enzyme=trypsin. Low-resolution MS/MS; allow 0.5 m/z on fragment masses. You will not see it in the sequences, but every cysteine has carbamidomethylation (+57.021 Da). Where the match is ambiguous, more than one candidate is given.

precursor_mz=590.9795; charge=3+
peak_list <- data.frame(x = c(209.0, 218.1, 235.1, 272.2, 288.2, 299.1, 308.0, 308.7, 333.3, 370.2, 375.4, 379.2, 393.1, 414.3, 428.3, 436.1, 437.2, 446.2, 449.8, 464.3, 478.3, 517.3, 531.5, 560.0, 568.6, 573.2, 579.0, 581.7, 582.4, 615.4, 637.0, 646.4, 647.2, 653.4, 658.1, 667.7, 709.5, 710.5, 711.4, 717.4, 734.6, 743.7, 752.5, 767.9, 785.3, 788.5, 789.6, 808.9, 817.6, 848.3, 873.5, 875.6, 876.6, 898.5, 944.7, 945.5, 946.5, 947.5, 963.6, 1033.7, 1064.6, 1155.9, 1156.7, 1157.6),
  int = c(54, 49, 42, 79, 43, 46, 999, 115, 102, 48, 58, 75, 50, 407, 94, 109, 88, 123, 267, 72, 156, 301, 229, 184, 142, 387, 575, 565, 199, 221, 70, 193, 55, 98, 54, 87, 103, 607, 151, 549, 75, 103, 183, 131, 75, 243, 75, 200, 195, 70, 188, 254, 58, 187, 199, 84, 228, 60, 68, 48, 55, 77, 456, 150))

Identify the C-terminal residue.
K (lysine).

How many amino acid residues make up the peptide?
16 residues in total.

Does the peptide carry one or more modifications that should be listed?
Yes, it has a heavy SILAC label on R3 and a heavy SILAC label on K16.

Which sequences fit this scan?
HVR[Label:13C(6)15N(4)]PDPDAYGSQLGLK[Label:13C(6)15N(2)] 99%

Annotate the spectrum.
308.0 → b5++
375.4 → a3+
414.3 → b7++
428.3 → y8-H2O++
449.8 → b8++
531.5 → b9++
560.0 → b10++
579.0 → y11++
615.4 → b5+
653.4 → y6+
667.7 → b12++
710.5 → y7+
711.4 → y7+ isotope
752.5 → b14++
767.9 → y14++
817.6 → y15++
873.5 → y8+
898.5 → b8+
944.7 → y9+
945.5 → y9+ isotope
1156.7 → y11+
1157.6 → y11+ isotope

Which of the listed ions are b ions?
b5, b7, b8, b9, b10, b12 and b14.

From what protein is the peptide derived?
RecJ-like phosphoesterase (NWMN_1598, A0A0H3K906), residues 23 to 38.

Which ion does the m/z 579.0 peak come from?
At m/z 579.0 the ion is y11++, which denotes the last 11 residues (PDAYGSQLGLK), charge 2+.

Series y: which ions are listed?
y6, y7, y8, y9, y11, y14 and y15.